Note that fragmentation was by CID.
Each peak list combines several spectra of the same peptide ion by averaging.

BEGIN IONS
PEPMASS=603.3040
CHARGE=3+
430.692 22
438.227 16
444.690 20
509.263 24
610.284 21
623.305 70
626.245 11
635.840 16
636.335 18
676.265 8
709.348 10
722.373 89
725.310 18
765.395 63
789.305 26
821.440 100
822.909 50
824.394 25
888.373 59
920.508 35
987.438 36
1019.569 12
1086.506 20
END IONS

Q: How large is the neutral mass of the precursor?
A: 1806.890 Da = 3 × (m/z − 1.00728).

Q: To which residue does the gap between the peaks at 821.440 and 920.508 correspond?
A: A gap of 99.068 fits valine (V), residue mass 99.068.

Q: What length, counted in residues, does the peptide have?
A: 17 residues long.

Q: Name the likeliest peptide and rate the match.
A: YDSTAHNVVVVNAAGYK
Conf.: 99%

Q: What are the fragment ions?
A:
mz,ion
438.227,y4
509.263,y5
623.305,y6
722.373,y7
821.440,y8
920.508,y9
1019.569,y10
635.840,y12^2
765.395,y15^2
822.909,y16^2
789.305,b7
888.373,b8
444.690,b8^2
987.438,b9
1086.506,b10
636.335,y12^2 isotope

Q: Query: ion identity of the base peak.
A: m/z 821.440: y8, the last 8 residues (VVNAAGYK), charge 1+.

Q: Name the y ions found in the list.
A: y4, y5, y6, y7, y8, y9, y10, y12, y15 and y16.

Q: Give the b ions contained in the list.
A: b7, b8, b9 and b10.

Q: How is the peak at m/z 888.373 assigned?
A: m/z 888.373 is labelled b8, which refers to the first 8 residues (YDSTAHNV), charge 1+.